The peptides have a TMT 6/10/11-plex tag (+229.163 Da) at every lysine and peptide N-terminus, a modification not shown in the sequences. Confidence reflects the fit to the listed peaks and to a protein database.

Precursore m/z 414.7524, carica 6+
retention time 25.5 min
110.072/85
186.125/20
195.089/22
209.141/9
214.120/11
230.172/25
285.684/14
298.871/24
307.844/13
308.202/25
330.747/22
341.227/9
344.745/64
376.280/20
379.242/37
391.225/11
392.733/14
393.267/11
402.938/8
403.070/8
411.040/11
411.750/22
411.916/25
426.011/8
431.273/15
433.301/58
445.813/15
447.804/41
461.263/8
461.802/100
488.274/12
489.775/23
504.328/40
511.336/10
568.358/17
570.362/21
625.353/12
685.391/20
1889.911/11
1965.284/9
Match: TKPHVNVGTIGHVDHGK (prob. 0.99)
Modifications: only the fixed ones | Formula: C102[13C]12H186N29[15N]3O29 | Calculated mass: 2482.4377 Da | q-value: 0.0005
Fragment assignments:
b4 2+ 461.802
imm(H) 110.072
b2 2+ 344.745
y2 433.301
b6 3+ 379.242
cleaved tag 230.172
b4 3+ 308.202
p-NH3 6+ 411.916
y7 2+ 489.775
internal GH 195.089
p-H2O 6+ 411.750
y3 570.362
y4 685.391
y1 376.280
internal VN-CO 186.125
b6 2+ 568.358
b8 3+ 431.273
y5 2+ 392.733
y3 2+ 285.684
y6 3+ 307.844
y12 3+ 488.274
y10 2+ 625.353
b3 2+ 393.267
internal VN 214.120
b5 2+ 511.336
b5 3+ 341.227
y6 2+ 461.263

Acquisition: Digestion protease: trypsin. MS2 fragmentation method: HCD.